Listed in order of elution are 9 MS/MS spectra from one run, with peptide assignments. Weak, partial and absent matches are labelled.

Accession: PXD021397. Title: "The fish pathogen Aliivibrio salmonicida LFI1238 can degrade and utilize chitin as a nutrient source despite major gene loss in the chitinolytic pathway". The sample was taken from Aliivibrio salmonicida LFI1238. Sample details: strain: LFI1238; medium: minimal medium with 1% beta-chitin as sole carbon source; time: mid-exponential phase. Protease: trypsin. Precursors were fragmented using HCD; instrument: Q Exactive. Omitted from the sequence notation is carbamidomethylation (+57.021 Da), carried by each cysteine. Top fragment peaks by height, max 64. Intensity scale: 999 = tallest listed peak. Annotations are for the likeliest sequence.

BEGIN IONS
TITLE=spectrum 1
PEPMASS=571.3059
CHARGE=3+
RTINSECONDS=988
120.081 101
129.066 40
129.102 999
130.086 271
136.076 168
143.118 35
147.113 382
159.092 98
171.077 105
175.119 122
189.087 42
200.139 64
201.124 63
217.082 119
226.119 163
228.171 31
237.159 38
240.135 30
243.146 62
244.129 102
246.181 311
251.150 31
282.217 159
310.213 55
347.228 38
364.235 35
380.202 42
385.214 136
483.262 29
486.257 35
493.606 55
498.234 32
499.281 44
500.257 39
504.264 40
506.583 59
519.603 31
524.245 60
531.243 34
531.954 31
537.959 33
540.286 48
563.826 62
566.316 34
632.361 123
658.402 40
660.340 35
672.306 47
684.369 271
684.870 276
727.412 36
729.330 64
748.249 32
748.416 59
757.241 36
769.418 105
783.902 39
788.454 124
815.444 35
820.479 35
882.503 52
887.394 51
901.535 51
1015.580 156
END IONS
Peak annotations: 129.102 -> y1-H2O; 130.086 -> y1-NH3; 147.113 -> y1; 159.092 -> imm(W); 189.087 -> a2; 217.082 -> b2; 228.171 -> y2-H2O; 246.181 -> y2; 364.235 -> internal LLH; 385.214 -> y6 2+; 486.257 -> y4-H2O; 499.281 -> y12 3+; 504.264 -> y4; 524.245 -> internal HKEE; 531.243 -> b5; 632.361 -> y5; 660.340 -> b11-H2O 2+; 684.369 -> y11 2+; 684.870 -> y11 2+ isotope; 748.416 -> y12 2+; 769.418 -> y6; 882.503 -> y7
Likeliest peptide: TDKGEWLLHKEEVK [almost certain]
Formula: C77H122N20O24
Error: +1.0 ppm
Backbone bonds with an ion: 9 of 13
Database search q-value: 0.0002

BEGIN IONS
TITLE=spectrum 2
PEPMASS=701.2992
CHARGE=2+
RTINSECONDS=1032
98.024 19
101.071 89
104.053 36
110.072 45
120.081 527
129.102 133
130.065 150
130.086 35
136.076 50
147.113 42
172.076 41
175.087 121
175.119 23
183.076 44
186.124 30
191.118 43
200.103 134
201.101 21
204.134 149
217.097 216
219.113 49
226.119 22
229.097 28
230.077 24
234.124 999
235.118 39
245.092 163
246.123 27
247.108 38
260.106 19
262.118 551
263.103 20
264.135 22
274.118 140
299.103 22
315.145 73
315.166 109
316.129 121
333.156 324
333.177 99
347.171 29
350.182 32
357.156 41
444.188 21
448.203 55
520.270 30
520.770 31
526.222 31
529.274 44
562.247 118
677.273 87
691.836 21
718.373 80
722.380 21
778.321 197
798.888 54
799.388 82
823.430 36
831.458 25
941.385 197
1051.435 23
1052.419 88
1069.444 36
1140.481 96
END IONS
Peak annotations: 101.071 -> imm(Q); 120.081 -> imm(F); 129.102 -> y1-H2O; 130.086 -> y1-NH3; 136.076 -> imm(Y); 147.113 -> y1; 186.124 -> y2-H2O; 191.118 -> internal FA-CO; 200.103 -> internal AQ; 204.134 -> y2; 219.113 -> internal FA; 230.077 -> internal DN; 234.124 -> a2; 245.092 -> b2-NH3; 262.118 -> b2; 315.145 -> b3-H2O; 315.166 -> y3-H2O; 316.129 -> b3-NH3; 333.156 -> b3; 333.177 -> y3; 347.171 -> internal FAQ; 444.188 -> b4-NH3; 448.203 -> y4; 526.222 -> y9-H2O 2+; 562.247 -> y5; 677.273 -> y6; 778.321 -> y7; 941.385 -> y8; 1051.435 -> y9-H2O; 1052.419 -> y9-NH3; 1069.444 -> y9; 1140.481 -> y10
Likeliest peptide: NFAQYTDNDEGK [almost certain]
Formula: C59H84N16O24
Error: -0.4 ppm
Backbone bonds with an ion: 10 of 11
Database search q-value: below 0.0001

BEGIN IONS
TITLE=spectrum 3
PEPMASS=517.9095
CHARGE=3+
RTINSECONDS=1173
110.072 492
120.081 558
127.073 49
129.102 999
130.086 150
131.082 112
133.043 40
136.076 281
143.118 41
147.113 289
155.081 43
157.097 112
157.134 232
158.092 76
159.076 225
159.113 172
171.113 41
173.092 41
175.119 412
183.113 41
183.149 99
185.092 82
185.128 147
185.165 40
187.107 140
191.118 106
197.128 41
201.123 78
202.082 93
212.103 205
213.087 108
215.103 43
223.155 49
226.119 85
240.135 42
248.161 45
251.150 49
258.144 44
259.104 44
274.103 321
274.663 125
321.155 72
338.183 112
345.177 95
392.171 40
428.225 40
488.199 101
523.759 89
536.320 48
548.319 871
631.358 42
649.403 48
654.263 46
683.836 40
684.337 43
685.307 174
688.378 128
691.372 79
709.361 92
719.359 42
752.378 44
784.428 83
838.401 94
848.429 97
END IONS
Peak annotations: 131.082 -> a2; 136.076 -> imm(Y); 158.092 -> y1-NH3; 159.076 -> b2; 175.119 -> y1; 274.103 -> b3; 274.663 -> y4 2+; 321.155 -> y2-NH3; 338.183 -> y2; 488.199 -> b5; 523.759 -> y9-H2O 2+; 548.319 -> y4; 631.358 -> y5-CH4SO; 688.378 -> y6-CH4SO; 752.378 -> y6
Likeliest peptide: TGDVDPNTGM(+15.99)PIYR [almost certain]
Formula: C65H102N18O24S
Error: +2.0 ppm
Backbone bonds with an ion: 7 of 13
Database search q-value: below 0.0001

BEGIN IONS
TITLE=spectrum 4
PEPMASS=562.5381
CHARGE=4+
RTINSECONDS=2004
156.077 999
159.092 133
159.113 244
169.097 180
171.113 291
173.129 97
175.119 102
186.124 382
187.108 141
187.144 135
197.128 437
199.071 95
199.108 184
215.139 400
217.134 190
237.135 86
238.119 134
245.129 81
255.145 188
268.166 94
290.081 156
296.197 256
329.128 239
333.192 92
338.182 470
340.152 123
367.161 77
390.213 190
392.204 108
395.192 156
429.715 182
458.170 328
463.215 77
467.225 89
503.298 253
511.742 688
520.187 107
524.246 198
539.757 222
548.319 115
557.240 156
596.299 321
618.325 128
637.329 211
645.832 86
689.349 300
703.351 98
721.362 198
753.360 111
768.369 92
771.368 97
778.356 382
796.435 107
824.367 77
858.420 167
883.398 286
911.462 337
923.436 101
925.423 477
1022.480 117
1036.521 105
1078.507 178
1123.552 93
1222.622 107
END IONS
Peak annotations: 156.077 -> y1; 187.144 -> a2; 197.128 -> b2-H2O; 215.139 -> b2; 237.135 -> y2-H2O; 255.145 -> y2; 268.166 -> internal VPA; 296.197 -> b3-H2O; 329.128 -> internal PAC; 338.182 -> internal HSL; 392.204 -> y3; 429.715 -> y7 2+; 458.170 -> internal PACE; 467.225 -> internal HSLE; 539.757 -> y9 2+; 557.240 -> internal PACEV; 596.299 -> y10 2+; 645.832 -> y11 2+; 689.349 -> y12 2+; 703.351 -> y6-H2O; 721.362 -> y6; 753.360 -> b7-H2O; 771.368 -> b7; 858.420 -> y7; 1078.507 -> y9
Likeliest peptide: LTVPACEVSVIGYHSLEHVH [almost certain]
Formula: C100H155N27O30S
Error: +3.5 ppm
Backbone bonds with an ion: 11 of 19
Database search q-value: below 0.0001

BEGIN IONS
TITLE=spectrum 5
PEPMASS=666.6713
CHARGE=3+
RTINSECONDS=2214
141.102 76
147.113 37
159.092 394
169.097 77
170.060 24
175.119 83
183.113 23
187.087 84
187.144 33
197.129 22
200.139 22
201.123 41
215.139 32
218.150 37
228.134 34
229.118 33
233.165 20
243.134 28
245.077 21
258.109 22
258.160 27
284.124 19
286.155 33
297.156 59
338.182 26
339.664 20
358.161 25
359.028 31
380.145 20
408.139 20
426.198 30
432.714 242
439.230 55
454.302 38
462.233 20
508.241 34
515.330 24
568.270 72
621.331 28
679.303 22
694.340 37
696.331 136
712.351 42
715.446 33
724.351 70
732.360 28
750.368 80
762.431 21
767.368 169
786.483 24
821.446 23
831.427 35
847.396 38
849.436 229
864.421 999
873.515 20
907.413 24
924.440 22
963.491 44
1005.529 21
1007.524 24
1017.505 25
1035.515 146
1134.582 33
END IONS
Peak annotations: 141.102 -> internal PA-CO; 159.092 -> imm(W); 169.097 -> internal PA; 175.119 -> y1; 197.129 -> internal VP; 201.123 -> internal DL-CO; 215.139 -> internal LE-CO; 229.118 -> internal DL; 243.134 -> internal LE; 258.109 -> internal QE; 258.160 -> internal VW-CO; 286.155 -> internal VW; 297.156 -> internal PAQ; 338.182 -> y2; 339.664 -> y5-H2O 2+; 358.161 -> internal DLE; 380.145 -> internal TYD; 426.198 -> internal PAQE; 432.714 -> y7 2+; 439.230 -> y3; 508.241 -> b4; 568.270 -> y4; 621.331 -> b5; 679.303 -> y5-NH3; 696.331 -> y5; 732.360 -> b6-H2O; 750.368 -> b6; 767.368 -> y6; 821.446 -> a7; 831.427 -> b7-H2O; 847.396 -> y7-NH3; 849.436 -> b7; 864.421 -> y7; 963.491 -> y8; 1007.524 -> a8; 1017.505 -> b8-H2O; 1035.515 -> b8; 1134.582 -> b9
Likeliest peptide: KTYDLEVWVPAQETYR [almost certain]
Formula: C92H136N22O28
Error: +1.3 ppm
Backbone bonds with an ion: 12 of 15
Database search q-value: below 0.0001

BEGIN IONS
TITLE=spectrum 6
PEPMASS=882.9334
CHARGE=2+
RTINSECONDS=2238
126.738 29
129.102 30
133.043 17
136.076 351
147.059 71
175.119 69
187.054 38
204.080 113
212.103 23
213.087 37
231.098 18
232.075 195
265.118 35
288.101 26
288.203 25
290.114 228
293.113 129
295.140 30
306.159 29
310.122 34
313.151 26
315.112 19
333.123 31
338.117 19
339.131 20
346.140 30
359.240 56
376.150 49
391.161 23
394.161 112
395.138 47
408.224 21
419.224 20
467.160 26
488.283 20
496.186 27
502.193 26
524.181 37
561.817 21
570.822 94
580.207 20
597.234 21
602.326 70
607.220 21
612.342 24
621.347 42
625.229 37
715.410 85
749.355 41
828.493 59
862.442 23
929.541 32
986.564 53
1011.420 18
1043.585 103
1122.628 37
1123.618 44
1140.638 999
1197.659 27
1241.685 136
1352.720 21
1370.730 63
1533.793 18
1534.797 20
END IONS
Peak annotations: 129.102 -> a2; 175.119 -> y1; 306.159 -> y2; 1011.420 -> y9
Likeliest peptide: VGVGSQILADM(+15.99)GISDMR [about even]

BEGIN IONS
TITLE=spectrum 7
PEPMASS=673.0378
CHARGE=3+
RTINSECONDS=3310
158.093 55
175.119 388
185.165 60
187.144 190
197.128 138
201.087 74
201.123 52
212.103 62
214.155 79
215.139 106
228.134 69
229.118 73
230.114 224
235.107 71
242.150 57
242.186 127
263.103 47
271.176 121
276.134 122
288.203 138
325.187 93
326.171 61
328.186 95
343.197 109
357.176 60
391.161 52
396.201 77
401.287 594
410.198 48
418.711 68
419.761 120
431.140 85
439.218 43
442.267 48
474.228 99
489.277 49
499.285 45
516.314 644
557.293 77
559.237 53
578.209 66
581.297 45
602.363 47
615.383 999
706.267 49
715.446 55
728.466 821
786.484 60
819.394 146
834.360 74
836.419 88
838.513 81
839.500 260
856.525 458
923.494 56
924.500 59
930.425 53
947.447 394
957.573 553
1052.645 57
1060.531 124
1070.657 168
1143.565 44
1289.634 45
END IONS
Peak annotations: 158.093 -> y1-NH3; 175.119 -> y1; 187.144 -> internal LT-CO; 197.128 -> internal LT-H2O; 201.087 -> internal AE; 201.123 -> internal DI-CO; 212.103 -> internal TQ-H2O; 214.155 -> internal QL-CO; 215.139 -> internal LT; 229.118 -> internal DI; 230.114 -> internal TQ; 235.107 -> internal DF-CO; 242.150 -> internal QL; 242.186 -> b2; 263.103 -> internal DF; 271.176 -> y2-NH3; 276.134 -> internal FQ; 288.203 -> y2; 325.187 -> internal QLT-H2O; 328.186 -> internal LVD; 343.197 -> internal QLT; 391.161 -> internal DFQ; 401.287 -> y3; 410.198 -> b7 2+; 419.761 -> y7-H2O 2+; 431.140 -> internal AEDD; 442.267 -> b4; 474.228 -> b8 2+; 499.285 -> y4-NH3; 516.314 -> y4; 557.293 -> b5; 581.297 -> b10 2+; 615.383 -> y5; 728.466 -> y6; 819.394 -> b7; 838.513 -> y7-H2O; 839.500 -> y7-NH3; 856.525 -> y7; 930.425 -> b8-NH3; 947.447 -> b8; 957.573 -> y8; 1052.645 -> y9-H2O; 1060.531 -> b9; 1070.657 -> y9; 1143.565 -> b10-H2O; 1289.634 -> b11
Likeliest peptide: IKAEDDFQLTQLVDILR [almost certain]
Formula: C90H149N23O29
Error: +1.2 ppm
Backbone bonds with an ion: 13 of 16
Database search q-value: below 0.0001
Probable co-eluting peptide: GVGENFLASDQLALLNVTR (3+), giving 489.277 -> y4; 602.363 -> y5; 715.446 -> y6; 786.484 -> y7

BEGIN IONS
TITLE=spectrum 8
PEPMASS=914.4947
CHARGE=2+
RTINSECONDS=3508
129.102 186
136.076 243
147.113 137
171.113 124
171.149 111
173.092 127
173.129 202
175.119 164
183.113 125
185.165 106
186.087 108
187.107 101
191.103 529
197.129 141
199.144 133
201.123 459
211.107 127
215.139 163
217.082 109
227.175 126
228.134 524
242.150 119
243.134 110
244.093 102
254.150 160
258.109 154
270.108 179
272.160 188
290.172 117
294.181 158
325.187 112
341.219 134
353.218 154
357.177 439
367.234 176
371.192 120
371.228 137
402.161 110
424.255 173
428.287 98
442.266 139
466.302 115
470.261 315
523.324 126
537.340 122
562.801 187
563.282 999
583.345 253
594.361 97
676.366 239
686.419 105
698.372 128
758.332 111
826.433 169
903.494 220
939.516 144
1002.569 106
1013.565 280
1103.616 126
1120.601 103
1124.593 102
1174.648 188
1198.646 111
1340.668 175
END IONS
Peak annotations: 173.092 -> y2-H2O; 191.103 -> y2; 211.107 -> b2-NH3; 228.134 -> b2; 272.160 -> y3-H2O; 290.172 -> y3; 357.177 -> b3; 371.192 -> internal QEL; 371.228 -> y4-H2O; 402.161 -> internal NATD; 442.266 -> a4; 470.261 -> b4; 583.345 -> b5; 698.372 -> b6; 826.433 -> b7; 939.516 -> b8; 1124.593 -> b10; 1340.668 -> b12
Likeliest peptide: VQELLDQLNATDVVVTA [highly likely]
Formula: C79H134N20O29
Error: +6.7 ppm
Backbone bonds with an ion: 11 of 16
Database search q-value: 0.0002
Probable co-eluting peptide: LGLTVAVATVGAVLPGDFK (2+), giving 147.113 -> y1; 171.113 -> b2; 294.181 -> y2; 563.282 -> y5; 676.366 -> y6; 903.494 -> y9; 1002.569 -> y10; 1103.616 -> y11; 1174.648 -> y12

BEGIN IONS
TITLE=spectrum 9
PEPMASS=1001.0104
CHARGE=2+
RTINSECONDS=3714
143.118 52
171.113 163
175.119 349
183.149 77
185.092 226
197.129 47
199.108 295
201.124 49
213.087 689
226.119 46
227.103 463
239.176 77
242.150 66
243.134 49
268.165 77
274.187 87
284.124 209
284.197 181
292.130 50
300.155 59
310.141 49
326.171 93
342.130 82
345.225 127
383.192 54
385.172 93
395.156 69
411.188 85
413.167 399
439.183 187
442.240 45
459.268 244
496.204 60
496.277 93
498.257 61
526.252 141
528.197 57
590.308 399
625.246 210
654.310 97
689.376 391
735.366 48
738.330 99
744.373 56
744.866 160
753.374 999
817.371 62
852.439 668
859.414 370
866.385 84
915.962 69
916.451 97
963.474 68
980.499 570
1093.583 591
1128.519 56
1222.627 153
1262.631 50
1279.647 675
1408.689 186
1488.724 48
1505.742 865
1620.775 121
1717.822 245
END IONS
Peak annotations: 143.118 -> a2; 171.113 -> b2; 175.119 -> y1; 185.092 -> internal PD-CO; 199.108 -> internal PE-CO; 213.087 -> internal PD; 227.103 -> internal PE; 242.150 -> internal LQ; 243.134 -> internal EL; 268.165 -> internal GIP; 274.187 -> y2; 284.124 -> internal PEG; 284.197 -> b3; 292.130 -> internal QY; 300.155 -> internal GEL; 310.141 -> internal PDP; 326.171 -> internal IPD; 342.130 -> internal DPE; 345.225 -> y3; 383.192 -> internal GIPD; 413.167 -> internal PEGE; 439.183 -> internal PDPE; 442.240 -> y4-NH3; 459.268 -> y4; 496.204 -> internal PDPEG; 496.277 -> b5; 526.252 -> internal PEGEL; 590.308 -> y5; 625.246 -> internal PDPEGE; 654.310 -> internal PEGELQ; 689.376 -> y6; 744.373 -> y13-H2O 2+; 744.866 -> y13-NH3 2+; 753.374 -> y13 2+; 852.439 -> y7; 859.414 -> y15 2+; 915.962 -> y16 2+; 963.474 -> y8-NH3; 980.499 -> y8; 1093.583 -> y9; 1222.627 -> y10; 1262.631 -> y11-NH3; 1279.647 -> y11; 1408.689 -> y12; 1488.724 -> y13-NH3; 1505.742 -> y13; 1620.775 -> y14; 1717.822 -> y15
Likeliest peptide: IGIPDPEGELQYVMNAVR [almost certain]
Formula: C88H141N23O28S
Error: +1.3 ppm
Backbone bonds with an ion: 16 of 17
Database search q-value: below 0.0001